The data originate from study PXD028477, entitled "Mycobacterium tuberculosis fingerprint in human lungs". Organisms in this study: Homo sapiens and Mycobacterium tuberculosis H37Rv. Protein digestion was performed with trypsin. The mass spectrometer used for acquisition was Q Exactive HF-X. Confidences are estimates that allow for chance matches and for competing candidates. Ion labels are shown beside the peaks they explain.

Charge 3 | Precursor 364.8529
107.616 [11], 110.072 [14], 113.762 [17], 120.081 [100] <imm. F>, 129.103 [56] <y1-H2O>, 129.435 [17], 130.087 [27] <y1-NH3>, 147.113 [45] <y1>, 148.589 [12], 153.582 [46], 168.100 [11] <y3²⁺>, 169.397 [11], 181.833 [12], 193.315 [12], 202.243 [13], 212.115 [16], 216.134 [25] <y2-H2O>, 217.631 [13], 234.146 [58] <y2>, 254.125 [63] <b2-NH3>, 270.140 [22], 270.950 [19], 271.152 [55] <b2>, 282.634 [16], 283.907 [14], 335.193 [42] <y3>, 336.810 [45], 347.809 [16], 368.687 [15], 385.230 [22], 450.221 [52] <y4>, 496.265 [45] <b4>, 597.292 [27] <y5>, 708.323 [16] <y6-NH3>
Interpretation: NRPQFDTSK, probability 99%
Precursor error: +0.8 ppm
Explained intensity: 63%
Protein's organism: Mycobacterium tuberculosis
Precursor neutral mass: 1091.537 Da
Specificity: one end was not made by the enzyme
Residues whose order the peaks leave open: N1-R2, P3-Q4